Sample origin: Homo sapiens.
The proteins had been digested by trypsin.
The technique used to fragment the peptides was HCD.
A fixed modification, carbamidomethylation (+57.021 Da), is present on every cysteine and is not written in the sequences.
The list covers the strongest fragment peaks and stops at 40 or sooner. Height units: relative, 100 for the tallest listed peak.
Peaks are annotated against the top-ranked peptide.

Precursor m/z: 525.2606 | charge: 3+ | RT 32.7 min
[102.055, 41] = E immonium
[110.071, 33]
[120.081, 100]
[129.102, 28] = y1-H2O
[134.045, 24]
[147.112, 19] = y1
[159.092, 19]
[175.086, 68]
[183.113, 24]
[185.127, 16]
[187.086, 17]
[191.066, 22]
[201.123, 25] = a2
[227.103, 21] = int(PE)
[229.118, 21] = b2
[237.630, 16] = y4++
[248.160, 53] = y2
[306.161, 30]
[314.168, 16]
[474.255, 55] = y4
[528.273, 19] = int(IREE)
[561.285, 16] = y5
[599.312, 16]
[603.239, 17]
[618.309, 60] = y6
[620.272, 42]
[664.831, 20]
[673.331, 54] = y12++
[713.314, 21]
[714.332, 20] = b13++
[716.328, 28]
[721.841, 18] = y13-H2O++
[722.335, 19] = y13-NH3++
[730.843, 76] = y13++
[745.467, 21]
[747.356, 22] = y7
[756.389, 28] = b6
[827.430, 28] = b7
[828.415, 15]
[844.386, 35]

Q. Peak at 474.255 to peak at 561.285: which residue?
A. The step is 87.030; serine (S) has residue mass 87.032 and matches it.

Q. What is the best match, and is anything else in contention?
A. LDIREEAEGSPETK [99%]

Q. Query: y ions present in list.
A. y1, y2, y4, y5, y6, y7, y12 and y13.

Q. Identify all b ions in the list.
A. b2, b6, b7 and b13.

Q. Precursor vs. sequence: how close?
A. Computed m/z 525.2617, giving -2.0 ppm error.

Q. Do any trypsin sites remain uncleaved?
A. Missed sites: 1, after R4.